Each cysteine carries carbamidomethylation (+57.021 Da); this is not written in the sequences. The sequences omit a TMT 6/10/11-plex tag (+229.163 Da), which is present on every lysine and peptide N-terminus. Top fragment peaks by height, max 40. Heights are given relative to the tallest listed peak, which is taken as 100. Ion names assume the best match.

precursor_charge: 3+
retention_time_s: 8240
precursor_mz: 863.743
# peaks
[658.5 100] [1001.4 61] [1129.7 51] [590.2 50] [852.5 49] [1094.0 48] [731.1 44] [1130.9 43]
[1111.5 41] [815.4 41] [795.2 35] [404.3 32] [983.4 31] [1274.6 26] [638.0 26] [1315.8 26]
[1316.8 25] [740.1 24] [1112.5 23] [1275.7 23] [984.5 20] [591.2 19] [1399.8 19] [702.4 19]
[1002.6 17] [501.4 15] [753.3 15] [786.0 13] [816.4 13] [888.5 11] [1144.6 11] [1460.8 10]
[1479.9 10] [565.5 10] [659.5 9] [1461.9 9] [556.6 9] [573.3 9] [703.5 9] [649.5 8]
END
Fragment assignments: b9^2 (658.5), b7 (1001.4), b8 (1129.7), y4 (590.2), b12-H2O^2 (852.5), b15^2 (1094.0), y10^2 (731.1), y8 (1111.5), b5 (815.4), y11^2 (795.2), y3 (404.3), y7 (983.4), y9 (1274.6), y9^2 (638.0), b9 (1315.8), b9 iso1 (1316.8), b10^2 (740.1), y8 iso1 (1112.5), y9 iso1 (1275.7), y7 iso1 (984.5), y4 iso1 (591.2), b4 (702.4), b7 iso1 (1002.6), b7^2 (501.4), y5 (753.3), y11-H2O^2 (786.0), b5 iso1 (816.4), y10 or b10-H2O (1460.8), b8^2 (565.5), y8^2 or b8-H2O^2 (556.6), b3 or y4-NH3 (573.3), b4 iso1 (703.5), b9-H2O^2 (649.5)
Leading candidate: TLEELN[Deamidated]AQWYQDDYWTQR
P(correct): 85%
Elemental formula: C114[13C]4H166N27[15N]O38 | Matched intensity: 89% | Cleavages seen: 10 of 17 | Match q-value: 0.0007 | From protein: Trehalase (PAPYR_6111, A0ABQ8UFV5) | Protein positions: 1023-1040 | Species: Paratrimastix pyriformis

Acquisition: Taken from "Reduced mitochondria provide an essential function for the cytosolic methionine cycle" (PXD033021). The sample analysed here came from Paratrimastix pyriformis. Recorded for this sample: material: cells; tmt channels: differential centrifugation subcellular fractions (LOPIT). Enzymatic digestion was performed using trypsin. Recorded with CID fragmentation (instrument: Orbitrap Fusion). MS2 resolution: low (0.5 m/z tolerance).